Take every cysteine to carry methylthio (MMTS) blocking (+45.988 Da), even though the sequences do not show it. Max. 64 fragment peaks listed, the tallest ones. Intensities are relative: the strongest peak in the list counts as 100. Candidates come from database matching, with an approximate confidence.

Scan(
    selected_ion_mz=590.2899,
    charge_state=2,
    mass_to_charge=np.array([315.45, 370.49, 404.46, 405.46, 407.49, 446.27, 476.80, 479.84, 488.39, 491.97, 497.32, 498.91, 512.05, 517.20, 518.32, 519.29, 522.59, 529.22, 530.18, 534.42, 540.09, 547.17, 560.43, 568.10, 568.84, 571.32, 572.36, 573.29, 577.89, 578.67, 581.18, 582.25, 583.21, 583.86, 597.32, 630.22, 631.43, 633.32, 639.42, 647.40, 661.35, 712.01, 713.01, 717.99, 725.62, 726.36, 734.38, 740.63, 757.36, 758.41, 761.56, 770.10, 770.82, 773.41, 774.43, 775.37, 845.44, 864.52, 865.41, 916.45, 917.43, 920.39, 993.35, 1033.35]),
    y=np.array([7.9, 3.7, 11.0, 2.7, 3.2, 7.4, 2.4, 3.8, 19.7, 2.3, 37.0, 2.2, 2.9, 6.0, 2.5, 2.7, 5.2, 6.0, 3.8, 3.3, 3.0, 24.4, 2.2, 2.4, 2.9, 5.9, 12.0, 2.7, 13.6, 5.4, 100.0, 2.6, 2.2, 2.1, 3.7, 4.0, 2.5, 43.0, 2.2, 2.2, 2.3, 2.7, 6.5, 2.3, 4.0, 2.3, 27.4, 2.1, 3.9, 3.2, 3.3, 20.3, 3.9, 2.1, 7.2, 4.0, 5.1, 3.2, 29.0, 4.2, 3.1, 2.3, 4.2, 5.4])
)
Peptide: GEQMTPEFLK
P(correct): 99%
Mods: none | Elemental formula: C52H82N12O17S | Theoretical neutral mass: 1178.5642 Da | Cleavages seen: 7 of 9
Ions assigned:
m/z 446.27: b4
m/z 488.39: y8-H2O++
m/z 497.32: y8++
m/z 529.22: b5-H2O
m/z 547.17: b5
m/z 581.18: parent-H2O++
m/z 633.32: y5
m/z 734.38: y6
m/z 773.41: b7
m/z 865.41: y7
m/z 920.39: b8
m/z 1033.35: b9

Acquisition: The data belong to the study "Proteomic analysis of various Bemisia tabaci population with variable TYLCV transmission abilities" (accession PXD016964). The origin of the sample is Bemisia tabaci. Recorded for this sample: material: whole adult insects; medium: cotton seedlings. Digestion of the proteins employed trypsin. Source instrument: LTQ Orbitrap Velos. Fragment m/z values are accurate only to about 0.5.